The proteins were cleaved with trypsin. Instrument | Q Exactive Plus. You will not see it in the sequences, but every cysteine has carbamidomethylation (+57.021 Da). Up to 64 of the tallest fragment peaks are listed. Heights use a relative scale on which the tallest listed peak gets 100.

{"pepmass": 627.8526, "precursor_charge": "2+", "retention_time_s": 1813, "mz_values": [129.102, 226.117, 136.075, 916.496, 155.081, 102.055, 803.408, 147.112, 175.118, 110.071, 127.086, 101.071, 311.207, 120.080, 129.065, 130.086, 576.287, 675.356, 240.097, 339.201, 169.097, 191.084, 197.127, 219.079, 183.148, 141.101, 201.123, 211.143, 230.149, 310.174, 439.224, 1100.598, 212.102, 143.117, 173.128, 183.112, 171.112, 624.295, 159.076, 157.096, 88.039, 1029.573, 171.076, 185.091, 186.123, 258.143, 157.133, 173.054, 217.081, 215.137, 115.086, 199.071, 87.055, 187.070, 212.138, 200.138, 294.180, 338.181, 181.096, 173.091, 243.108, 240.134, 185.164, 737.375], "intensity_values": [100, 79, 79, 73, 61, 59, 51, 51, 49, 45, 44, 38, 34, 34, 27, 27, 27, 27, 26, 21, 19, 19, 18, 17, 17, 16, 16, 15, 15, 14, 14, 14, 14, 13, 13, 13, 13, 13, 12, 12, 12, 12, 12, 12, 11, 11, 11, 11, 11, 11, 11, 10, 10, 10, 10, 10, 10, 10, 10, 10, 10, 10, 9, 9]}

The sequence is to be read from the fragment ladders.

The precursor ion at m/z 627.8526 carries charge 2+, so its neutral mass is 1253.691 Da.

y ladder (C-terminus first), start = water + proton (19.018):
y1 175.118: +156.100 = R
y2 338.181: +163.063 = Y
y3 439.224: +101.043 = T
y4 576.287: +137.063 = H
y5 675.356: +99.069 = V
y6 803.408: +128.052 = Q
y7 916.496: +113.088 = L/I
y8 1029.573: +113.077 = L/I
Beyond the last y ion, up to the whole peptide (MH+): 225.12 = perhaps P + Q (order unknown)

b ions, from the N-terminus, starting at a proton (1.007):
b2 155.081: +154.074 = perhaps G + P (order unknown)
b3 226.117: +71.036 = A
b4 339.201: +113.084 = L/I

Combined: {154.074}ALLQVHTYR. These steps give only the mass of each gap. Read L as L or I.

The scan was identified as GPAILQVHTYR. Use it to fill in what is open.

- GP: calculated 154.074, observed 154.074
Total: 1253.688 Da calculated, 1253.691 Da from the precursor.

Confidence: 0.99
Fragment assignments: 175.118 = y1; 338.181 = y2; 439.224 = y3; 576.287 = y4; 675.356 = y5; 803.408 = y6; 916.496 = y7; 1029.573 = y8; 155.081 = b2; 226.117 = b3; 339.201 = b4; 127.086 = a2; 311.207 = a4; 101.071 = imm. Q; 110.071 = imm. H; 136.075 = imm. Y